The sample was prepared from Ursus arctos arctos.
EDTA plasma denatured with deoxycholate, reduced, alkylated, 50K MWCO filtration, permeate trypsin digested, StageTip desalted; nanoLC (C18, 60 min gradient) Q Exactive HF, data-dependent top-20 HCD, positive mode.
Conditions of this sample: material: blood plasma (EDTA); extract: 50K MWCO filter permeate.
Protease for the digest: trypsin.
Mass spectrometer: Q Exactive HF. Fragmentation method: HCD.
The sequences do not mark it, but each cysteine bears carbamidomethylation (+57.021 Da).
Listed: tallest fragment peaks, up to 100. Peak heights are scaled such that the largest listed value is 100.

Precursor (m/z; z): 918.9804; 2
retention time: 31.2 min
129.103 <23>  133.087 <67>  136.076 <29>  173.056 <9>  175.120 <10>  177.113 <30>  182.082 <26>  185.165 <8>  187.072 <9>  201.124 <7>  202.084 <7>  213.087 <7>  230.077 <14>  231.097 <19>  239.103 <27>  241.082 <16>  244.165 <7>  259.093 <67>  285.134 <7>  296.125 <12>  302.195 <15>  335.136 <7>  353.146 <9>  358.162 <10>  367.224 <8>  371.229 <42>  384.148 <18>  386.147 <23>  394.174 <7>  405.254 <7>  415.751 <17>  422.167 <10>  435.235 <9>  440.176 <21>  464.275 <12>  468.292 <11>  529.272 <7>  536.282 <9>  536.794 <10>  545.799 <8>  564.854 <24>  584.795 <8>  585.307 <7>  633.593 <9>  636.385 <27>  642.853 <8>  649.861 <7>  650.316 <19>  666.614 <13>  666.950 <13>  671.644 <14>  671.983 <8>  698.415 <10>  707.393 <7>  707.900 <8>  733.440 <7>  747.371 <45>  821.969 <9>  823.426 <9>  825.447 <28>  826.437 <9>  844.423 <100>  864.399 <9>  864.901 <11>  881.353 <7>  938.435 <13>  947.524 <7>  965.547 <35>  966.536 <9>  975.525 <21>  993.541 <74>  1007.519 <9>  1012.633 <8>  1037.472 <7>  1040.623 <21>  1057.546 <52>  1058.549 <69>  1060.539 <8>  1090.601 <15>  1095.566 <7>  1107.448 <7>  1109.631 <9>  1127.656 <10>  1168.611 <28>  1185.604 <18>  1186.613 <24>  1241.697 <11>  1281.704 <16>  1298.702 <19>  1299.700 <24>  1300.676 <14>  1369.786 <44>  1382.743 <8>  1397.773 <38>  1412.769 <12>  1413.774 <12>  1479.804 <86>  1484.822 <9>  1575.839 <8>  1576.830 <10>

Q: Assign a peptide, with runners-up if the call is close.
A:
#1 EEVPTLRPAPPPISGGGY: almost certain

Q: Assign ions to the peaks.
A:
imm Y	136.076
y1	182.082
int IS	201.124
int SGG	202.084
a2	231.097
y2	239.103
b2-H2O	241.082
b2	259.093
y3	296.125
y4-H2O	335.136
y4	353.146
b3	358.162
int PPPI	405.254
y5-H2O	422.167
y5	440.176
int PTLR	468.292
b10-H2O(2+)	536.794
b10(2+)	545.799
int PTLRPA	636.385
b12(2+)	642.853
y7	650.316
y8	747.371
b7	825.447
y9	844.423
a9	965.547
b9-H2O	975.525
b9	993.541
b10	1090.601
y12	1168.611
y13	1281.704
a13	1369.786
y14	1382.743
b13	1397.773
y15	1479.804
b14	1484.822

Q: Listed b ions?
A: b2, b3, b7, b9, b10, b12, b13 and b14.

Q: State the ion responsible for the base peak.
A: m/z 844.423, ion y9, the last 9 residues (PPPISGGGY), charge 1+.

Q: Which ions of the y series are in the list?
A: y1, y2, y3, y4, y5, y7, y8, y9, y12, y13, y14 and y15.

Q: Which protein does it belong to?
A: Fibrinogen beta chain (FGB, A0A8M1FDK5, Ursus maritimus), residues 135 to 152.